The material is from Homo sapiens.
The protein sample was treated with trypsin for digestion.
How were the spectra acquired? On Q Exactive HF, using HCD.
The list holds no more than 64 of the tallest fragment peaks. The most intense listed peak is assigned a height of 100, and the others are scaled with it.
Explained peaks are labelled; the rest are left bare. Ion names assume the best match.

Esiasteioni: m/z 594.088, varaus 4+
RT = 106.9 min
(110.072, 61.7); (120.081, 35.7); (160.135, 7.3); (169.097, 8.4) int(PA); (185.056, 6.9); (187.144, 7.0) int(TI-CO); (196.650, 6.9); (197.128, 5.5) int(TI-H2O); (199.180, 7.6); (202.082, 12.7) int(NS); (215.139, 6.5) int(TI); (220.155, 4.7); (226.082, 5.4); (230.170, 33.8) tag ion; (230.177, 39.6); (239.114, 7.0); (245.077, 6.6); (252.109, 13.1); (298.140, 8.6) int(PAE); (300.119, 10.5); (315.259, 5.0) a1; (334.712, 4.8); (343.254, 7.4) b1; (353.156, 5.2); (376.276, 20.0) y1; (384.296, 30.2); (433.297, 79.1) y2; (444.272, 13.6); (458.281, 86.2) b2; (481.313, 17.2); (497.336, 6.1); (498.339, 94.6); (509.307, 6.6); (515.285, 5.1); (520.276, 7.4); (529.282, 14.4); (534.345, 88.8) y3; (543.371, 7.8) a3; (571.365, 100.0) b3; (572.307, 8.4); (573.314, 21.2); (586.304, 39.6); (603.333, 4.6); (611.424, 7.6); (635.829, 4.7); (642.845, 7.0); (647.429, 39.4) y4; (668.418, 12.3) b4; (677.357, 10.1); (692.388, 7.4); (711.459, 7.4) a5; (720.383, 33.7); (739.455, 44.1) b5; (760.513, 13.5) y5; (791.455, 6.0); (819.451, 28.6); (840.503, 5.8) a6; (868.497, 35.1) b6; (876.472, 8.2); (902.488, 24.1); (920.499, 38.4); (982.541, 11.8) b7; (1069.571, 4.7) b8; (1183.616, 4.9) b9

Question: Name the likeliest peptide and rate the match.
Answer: [TMT6plex]-IDLPAENSNSETIIITGK[TMT6plex]
Reliability: confident

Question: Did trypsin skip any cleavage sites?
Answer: Zero missed sites.

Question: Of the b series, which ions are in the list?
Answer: b1, b2, b3, b4, b5, b6, b7, b8 and b9.

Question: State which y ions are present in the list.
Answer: y1, y2, y3, y4 and y5.